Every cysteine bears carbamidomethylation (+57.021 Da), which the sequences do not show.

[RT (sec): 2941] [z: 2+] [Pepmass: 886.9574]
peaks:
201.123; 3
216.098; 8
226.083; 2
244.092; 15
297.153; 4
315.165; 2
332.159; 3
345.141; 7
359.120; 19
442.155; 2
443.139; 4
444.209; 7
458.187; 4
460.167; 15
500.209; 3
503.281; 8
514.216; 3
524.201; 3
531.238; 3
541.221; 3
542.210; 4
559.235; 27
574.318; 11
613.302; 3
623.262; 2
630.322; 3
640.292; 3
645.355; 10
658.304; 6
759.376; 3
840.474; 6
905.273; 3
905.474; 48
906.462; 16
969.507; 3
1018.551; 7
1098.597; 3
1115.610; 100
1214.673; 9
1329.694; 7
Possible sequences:
- VTNEDVPLPYAANLEK | 0.99
Mods: none
Mass error: +0.6 ppm
Stretches of unproven order: V1-T2, P9-Y10, N13-K16
Peak identities: b2 at 201.123, internal TN at 216.098, internal NE-H2O at 226.083, internal NE at 244.092, b3-H2O at 297.153, b3 at 315.165, internal PYA at 332.159, internal TNE at 345.141, internal NED at 359.120, b4 at 444.209, internal NEDV at 458.187, internal TNED at 460.167, y4 at 503.281, a5 at 531.238, b5-H2O at 541.221, b5-NH3 at 542.210, b5 at 559.235, y5 at 574.318, internal PYAANL at 630.322, b6-H2O at 640.292, y6 at 645.355, b6 at 658.304, y8 at 905.474, y9 at 1018.551, y10 at 1115.610, y11 at 1214.673, y12 at 1329.694

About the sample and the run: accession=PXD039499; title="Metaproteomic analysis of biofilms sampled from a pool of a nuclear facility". Experimental condition: organism: biofilm bacterial community (Sphingomonas, Caulobacter, Acidovorax); material: biofilm scraped from pool wall; setting: storage pool for radioactive materials in a nuclear facility. The digestion used trypsin. Source instrument: Q Exactive HF.